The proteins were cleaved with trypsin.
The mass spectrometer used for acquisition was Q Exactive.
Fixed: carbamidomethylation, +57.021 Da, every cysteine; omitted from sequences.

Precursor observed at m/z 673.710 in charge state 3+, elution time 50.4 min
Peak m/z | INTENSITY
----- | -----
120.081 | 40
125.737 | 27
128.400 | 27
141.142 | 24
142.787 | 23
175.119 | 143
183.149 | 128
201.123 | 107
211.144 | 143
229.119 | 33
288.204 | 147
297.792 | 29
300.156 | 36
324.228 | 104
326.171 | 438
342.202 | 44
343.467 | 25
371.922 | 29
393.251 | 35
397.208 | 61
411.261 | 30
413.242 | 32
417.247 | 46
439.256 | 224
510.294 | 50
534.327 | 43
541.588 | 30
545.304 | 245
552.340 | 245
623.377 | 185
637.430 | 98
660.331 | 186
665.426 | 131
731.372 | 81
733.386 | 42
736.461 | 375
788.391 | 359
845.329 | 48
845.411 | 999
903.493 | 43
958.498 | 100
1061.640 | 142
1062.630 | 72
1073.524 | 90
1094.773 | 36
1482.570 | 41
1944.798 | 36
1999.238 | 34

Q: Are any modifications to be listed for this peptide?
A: The answer is no.

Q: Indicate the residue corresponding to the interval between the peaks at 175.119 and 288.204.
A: The difference is 113.085, which corresponds to leucine or isoleucine (L/I), residue mass 113.084.

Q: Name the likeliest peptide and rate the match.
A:
1. LPILDIAPLDIGGADQEIR - 0.98

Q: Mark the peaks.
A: [(845.41, "y8"), (326.17, "int PLD"), (736.46, "b7"), (788.39, "y7"), (545.30, "y4"), (552.34, "b5"), (439.26, "int PILD"), (660.33, "y5"), (623.38, "int PILDIA"), (288.20, "y2"), (211.14, "b2"), (175.12, "y1"), (665.43, "b6"), (183.15, "a2"), (201.12, "int LD-CO"), (324.23, "b3"), (958.50, "y9"), (637.43, "a6"), (1073.52, "y10"), (731.37, "y6"), (397.21, "int DIAP"), (417.25, "y3"), (342.20, "int ILD"), (534.33, "b5-H2O"), (300.16, "int DIA"), (229.12, "int LD"), (413.24, "int LDIA")]

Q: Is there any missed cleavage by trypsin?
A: No, none.